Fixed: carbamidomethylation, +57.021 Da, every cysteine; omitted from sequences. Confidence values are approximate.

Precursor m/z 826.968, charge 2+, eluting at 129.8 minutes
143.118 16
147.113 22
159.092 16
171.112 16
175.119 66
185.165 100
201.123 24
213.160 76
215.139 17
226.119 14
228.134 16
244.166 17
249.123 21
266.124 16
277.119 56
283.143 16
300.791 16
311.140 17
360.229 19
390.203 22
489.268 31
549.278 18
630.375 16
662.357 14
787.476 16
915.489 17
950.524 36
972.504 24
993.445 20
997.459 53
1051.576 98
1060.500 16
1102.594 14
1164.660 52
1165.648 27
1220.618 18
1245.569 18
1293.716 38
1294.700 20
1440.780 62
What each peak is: 185.165 (a(2)); 1051.576 (y(8)); 213.160 (b(2)); 175.119 (y(1)); 1440.780 (y(11)); 277.119 (internal FE); 1164.660 (y(9)); 1293.716 (y(10)); 950.524 (y(7)); 489.268 (b(4)); 390.203 (internal IFE); 249.123 (internal FE-CO); 360.229 (b(3)); 215.139 (internal LT); 787.476 (y(6))
Candidate peptides:
1. VIFELTYEELLKR (confidence 0.99)
Modifications: none
Bonds covered: 7 of 12
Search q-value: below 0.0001
Protein: Inter-alpha-trypsin inhibitor heavy chain H3 (Itih3, Q63416)
Location: 150-162
Species: Rattus norvegicus

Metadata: Origin (species): Rattus norvegicus. Sample details: strain: Sprague-Dawley; material: liver; treatment: none (standard diet alone); dose: 0 mg/kg body weight; medium: standard diet; time: 12 weeks. Cleaved with trypsin. Instrument: Q Exactive (fragmentation by HCD).